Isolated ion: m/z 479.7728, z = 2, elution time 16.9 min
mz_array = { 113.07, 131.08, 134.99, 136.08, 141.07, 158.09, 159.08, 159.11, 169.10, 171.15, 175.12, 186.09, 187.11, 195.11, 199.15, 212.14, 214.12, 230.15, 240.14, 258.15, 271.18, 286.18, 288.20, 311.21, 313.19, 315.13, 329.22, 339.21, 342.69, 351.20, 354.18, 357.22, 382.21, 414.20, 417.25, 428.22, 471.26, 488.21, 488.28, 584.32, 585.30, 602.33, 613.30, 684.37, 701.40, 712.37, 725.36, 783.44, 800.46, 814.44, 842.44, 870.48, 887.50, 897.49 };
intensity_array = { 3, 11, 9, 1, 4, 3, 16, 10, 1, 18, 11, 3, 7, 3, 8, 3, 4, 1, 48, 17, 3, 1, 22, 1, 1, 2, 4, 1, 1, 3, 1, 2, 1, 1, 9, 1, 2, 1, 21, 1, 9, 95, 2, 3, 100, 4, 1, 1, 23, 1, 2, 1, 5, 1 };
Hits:
  ASVVNAELR, almost certain
Chemical formula: C40H71N13O14
Monoisotopic mass: 957.5243 Da
Precursor error: +7.0 ppm
Intensity explained: 93%
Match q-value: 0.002
Organism: Mus musculus
Measured neutral mass: 957.531 Da
Matched peaks: 131.08: a2 | 141.07: b2-H2O | 158.09: y1-NH3 | 159.08: b2 | 159.11: int SV-CO | 169.10: int SV-H2O | 171.15: int VV-CO | 175.12: y1 | 186.09: int NA | 187.11: int SV | 199.15: int VV | 214.12: int VN | 230.15: a3 | 240.14: b3-H2O | 258.15: b3 | 271.18: y2-NH3 | 286.18: int SVV | 288.20: y2 | 313.19: int VVN | 315.13: int NAE | 329.22: a4 | 339.21: b4-H2O | 342.69: y6-NH3++ | 351.20: y6++ | 357.22: b4 | 414.20: int VNAE | 417.25: y3 | 428.22: int NAEL | 471.26: b5 | 488.28: y4 | 584.32: y5-H2O | 585.30: y5-NH3 | 602.33: y5 | 684.37: y6-NH3 | 701.40: y6 | 783.44: y7-NH3 | 800.46: y7 | 887.50: y8

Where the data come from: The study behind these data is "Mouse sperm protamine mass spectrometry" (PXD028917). The sample was prepared from Mus musculus. Conditions of this sample: material: sperm; extract: acid-extracted protein, gel band of protamine 1 and 2. Digestion: trypsin. Spectrometer: Q Exactive.